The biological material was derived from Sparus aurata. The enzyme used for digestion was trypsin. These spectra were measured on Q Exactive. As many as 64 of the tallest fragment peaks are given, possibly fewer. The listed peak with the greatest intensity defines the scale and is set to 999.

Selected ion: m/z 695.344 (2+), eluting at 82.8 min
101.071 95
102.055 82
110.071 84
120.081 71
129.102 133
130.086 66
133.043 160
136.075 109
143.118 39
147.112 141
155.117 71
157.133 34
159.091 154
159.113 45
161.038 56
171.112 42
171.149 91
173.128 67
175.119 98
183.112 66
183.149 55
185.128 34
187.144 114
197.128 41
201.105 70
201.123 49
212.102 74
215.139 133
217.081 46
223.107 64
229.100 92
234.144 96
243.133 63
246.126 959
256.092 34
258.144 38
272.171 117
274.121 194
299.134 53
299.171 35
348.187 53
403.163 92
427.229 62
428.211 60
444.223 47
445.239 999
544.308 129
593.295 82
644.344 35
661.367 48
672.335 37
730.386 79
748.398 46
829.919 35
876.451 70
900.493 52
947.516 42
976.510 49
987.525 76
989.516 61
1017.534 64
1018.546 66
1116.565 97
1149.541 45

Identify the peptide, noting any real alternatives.
1) C[Carbamidomethyl]IESGLWVPNSK (very strong)

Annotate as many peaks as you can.
102.055 E immonium | 129.102 y1-H2O | 130.086 y1-NH3 | 133.043 a1 | 143.118 internal GL-CO | 147.112 y1 | 159.091 W immonium | 171.112 internal GL | 197.128 internal VP | 212.102 internal PN | 215.139 internal IE-CO | 217.081 internal ES | 234.144 y2 | 243.133 internal IE | 246.126 a2 | 258.144 internal SGL | 274.121 b2 | 299.134 internal PNS | 348.187 y3 | 403.163 b3 | 427.229 y4-H2O | 428.211 y4-NH3 | 444.223 internal SGLW | 445.239 y4 | 544.308 y5 | 730.386 y6 | 900.493 y8 | 987.525 y9 | 1116.565 y10

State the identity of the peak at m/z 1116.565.
Assignment for m/z 1116.565: y10, i.e. the last 10 residues (ESGLWVPNSK), charge 1+.

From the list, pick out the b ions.
b2 and b3.

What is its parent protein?
Hsp90 co-chaperone Cdc37 (CDC37, A0A671V4U5), residues 340 to 351.

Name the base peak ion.
The signal at m/z 445.239 is annotated y4: the last 4 residues (PNSK), charge 1+.